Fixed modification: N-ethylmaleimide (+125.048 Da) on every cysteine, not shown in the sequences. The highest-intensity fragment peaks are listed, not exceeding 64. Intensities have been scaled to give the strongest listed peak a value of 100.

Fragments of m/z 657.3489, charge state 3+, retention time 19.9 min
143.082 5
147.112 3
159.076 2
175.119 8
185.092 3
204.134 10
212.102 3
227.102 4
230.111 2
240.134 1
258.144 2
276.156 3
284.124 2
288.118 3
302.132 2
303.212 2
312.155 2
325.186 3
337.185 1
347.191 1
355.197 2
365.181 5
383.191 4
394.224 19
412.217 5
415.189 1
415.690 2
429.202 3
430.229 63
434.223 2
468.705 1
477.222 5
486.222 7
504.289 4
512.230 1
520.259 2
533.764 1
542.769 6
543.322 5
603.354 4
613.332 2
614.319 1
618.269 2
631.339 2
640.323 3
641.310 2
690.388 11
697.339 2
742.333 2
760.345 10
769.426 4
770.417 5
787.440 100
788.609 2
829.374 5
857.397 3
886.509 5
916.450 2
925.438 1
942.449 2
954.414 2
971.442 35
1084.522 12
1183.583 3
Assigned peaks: 175.119 (y1), 303.212 (y2), 504.289 (y4), 603.354 (y5), 690.388 (y6), 787.440 (y7), 394.224 (y7++), 886.509 (y8), 143.082 (b2), 230.111 (b3), 760.345 (b8), 857.397 (b9), 429.202 (b9++), 971.442 (b10), 486.222 (b10++), 1084.522 (b11), 542.769 (b11++), 1183.583 (b12), 337.185 (y6-NH3++), 769.426 (y7-H2O), 770.417 (y7-NH3), 212.102 (b3-H2O), 742.333 (b8-H2O), 954.414 (b10-NH3), 477.222 (b10-H2O++), 533.764 (b11-H2O++), 159.076 (int AS), 185.092 (int PS), 240.134 (int KE-H2O), 258.144 (int KE), 325.186 (int PNL), 613.332 (int PSVSNK)
Best hit: AASGTKEDPNLVPSVSNKR (firm)
Explained intensity: 65%
Cleavages seen: 12 of 18
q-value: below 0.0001
Residues the ladder does not order: G4-D8, S16-N17

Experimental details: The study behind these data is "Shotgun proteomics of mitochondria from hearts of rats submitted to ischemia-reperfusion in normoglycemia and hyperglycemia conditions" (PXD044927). The sample was prepared from Rattus norvegicus. Study of how hyperglycemia affects heart sensitivity to ischemia-reperfusion. Isolated rat hearts were perfused ex vivo with normoglycemic or hyperglycemic Krebs-Henseleit buffer and submitted to ischemia-reperfusion, and cardiac mitochondria were analysed by label-free shotgun proteomics. Sample details: material: cardiac mitochondria; treatment: ex vivo ischemia-reperfusion; medium: hyperglycemic Krebs-Henseleit buffer. Digestion protease: trypsin. The instrument used was Q Exactive HF.